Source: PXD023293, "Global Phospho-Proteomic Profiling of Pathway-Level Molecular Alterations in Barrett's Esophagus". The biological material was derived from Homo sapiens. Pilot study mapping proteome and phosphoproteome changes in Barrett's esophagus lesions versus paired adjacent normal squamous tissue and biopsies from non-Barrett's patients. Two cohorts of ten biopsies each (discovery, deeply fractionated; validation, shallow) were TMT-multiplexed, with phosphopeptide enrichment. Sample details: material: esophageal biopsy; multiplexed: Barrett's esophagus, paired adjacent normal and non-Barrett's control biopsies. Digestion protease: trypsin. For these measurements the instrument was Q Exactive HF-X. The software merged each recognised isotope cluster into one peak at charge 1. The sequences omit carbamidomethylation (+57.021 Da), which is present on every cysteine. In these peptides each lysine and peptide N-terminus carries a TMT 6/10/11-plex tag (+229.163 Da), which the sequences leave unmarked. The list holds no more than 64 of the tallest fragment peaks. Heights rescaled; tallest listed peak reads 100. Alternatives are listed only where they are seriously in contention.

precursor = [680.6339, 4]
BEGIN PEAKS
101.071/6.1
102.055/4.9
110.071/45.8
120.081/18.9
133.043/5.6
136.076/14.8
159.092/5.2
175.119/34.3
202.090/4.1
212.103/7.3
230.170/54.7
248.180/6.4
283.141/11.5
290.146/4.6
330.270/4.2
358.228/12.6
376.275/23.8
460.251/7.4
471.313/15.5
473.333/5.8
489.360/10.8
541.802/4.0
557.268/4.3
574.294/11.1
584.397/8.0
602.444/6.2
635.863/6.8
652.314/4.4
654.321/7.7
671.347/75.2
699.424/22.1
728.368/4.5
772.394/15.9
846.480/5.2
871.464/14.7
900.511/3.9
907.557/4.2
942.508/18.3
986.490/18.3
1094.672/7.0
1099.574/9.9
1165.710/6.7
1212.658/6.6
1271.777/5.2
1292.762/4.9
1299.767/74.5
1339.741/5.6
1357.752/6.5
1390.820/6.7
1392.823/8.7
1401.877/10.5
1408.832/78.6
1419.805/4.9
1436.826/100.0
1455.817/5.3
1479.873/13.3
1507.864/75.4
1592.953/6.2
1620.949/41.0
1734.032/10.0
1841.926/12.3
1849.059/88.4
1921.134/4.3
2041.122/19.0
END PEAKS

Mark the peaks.
175.119: y1+
290.146: y2+
460.251: y4+
574.294: y5+
671.347: y6+
772.394: y7+
871.464: y8+
986.490: y9+
1099.574: y10+
1212.658: y11+
358.228: b1+
471.313: b2+
584.397: b3+
699.424: b4+
942.508: b6+
1299.767: b7+
1436.826: b8+
1507.864: b9+
1620.949: b10+
1734.032: b11+
1849.059: b12+
557.268: y5-NH3+
654.321: y6-NH3+
1419.805: b8-NH3+
1271.777: a7+
1408.832: a8+
1479.873: a9+
1592.953: a10+
212.103: int PN
283.141: int PNA
101.071: immonium Q
110.071: immonium H
230.170: tag ion

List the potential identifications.
QIIDQDKHALLDVTPNAVDR (99%)

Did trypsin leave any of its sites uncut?
Missed cleavage count: 1; located after K7.

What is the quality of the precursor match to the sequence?
m/z calculated: 680.6340. Resulting error: -0.2 ppm.